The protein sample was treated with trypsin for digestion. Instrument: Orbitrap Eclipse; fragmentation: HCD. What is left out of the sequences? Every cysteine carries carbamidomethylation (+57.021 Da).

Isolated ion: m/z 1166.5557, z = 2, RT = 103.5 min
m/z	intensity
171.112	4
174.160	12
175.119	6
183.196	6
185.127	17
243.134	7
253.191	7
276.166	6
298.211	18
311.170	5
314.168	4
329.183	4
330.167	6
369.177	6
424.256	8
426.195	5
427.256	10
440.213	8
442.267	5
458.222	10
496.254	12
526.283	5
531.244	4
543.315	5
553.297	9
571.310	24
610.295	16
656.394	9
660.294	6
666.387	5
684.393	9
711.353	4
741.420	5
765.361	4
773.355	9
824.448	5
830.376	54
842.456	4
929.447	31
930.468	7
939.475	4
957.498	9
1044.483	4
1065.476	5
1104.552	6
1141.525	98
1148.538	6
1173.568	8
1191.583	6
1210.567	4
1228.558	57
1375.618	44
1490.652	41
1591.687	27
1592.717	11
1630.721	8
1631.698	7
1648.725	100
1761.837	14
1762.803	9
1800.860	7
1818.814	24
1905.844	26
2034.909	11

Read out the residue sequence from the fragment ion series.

The precursor is at m/z 1166.5557, its charge is 2+, and its neutral mass is 2331.097 Da.

Here is the y series, read from the C-terminus and starting from water plus a proton (19.018):
y1 175.119: +156.101 = R
y2 276.166: +101.047 = T
y4 496.254: +220.088 = tentatively G + Y, order unknown
y5 610.295: +114.041 = N
y6 773.355: +163.060 = Y
y7 830.376: +57.021 = G
y8 929.447: +99.071 = V
y9 1044.483: +115.036 = D
y10 1141.525: +97.042 = P
y11 1228.558: +87.033 = S
y12 1375.618: +147.060 = F
y13 1490.652: +115.034 = D
y14 1591.687: +101.035 = T
y15 1648.725: +57.038 = G
y17 1818.814: +170.089 = tentatively A + V, or G + L/I, order unknown
y18 1905.844: +87.030 = S
Remainder from the last y ion to MH+: 426.26 = a gap of unknown composition

The b-ion series, read from the N-terminus, with a start of 1.007 (one proton):
b2 185.127: +184.120 = tentatively A + L/I, order unknown
b3 298.211: +113.084 = L/I
b4 427.256: +129.045 = E
b6 571.310: +144.054 = tentatively G + S, order unknown
b7 684.393: +113.083 = L/I
b8 741.420: +57.027 = G
b9 842.456: +101.036 = T
b10 957.498: +115.042 = D
b11 1104.552: +147.054 = F
b12 1191.583: +87.031 = S

From b 571.310, y 1818.814 and the neutral mass: 57.01 = G

What the steps support is {184.120}LESGLGTDFSPDVGYN{220.088}TR; they leave the rest open. Each L may be isoleucine.

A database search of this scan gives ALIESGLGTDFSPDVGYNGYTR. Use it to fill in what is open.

184.120 = AL (calculated 184.121)
220.088 = GY (calculated 220.085)
The peptide's calculated mass is 2331.102 Da.

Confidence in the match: 99%
Marked peaks:
internal GL 171.112
y1 175.119
b2 185.127
internal IE 243.134
y2 276.166
b3 298.211
internal GLGT 329.183
internal IES 330.167
internal PDVG 369.177
b4 427.256
y4 496.254
a6 543.315
b6-H2O 553.297
b6 571.310
y5 610.295
a7 656.394
b7-H2O 666.387
b7 684.393
b8 741.420
y6 773.355
b9-H2O 824.448
y7 830.376
b9 842.456
y8 929.447
b10-H2O 939.475
b10 957.498
y9 1044.483
y20-H2O 2+ 1065.476
b11 1104.552
y10 1141.525
b12-H2O 1173.568
b12 1191.583
y11-H2O 1210.567
y11 1228.558
y12 1375.618
y13 1490.652
y14 1591.687
y15-H2O 1630.721
y15-NH3 1631.698
y15 1648.725
y16 1761.837
y17 1818.814
y18 1905.844
y19 2034.909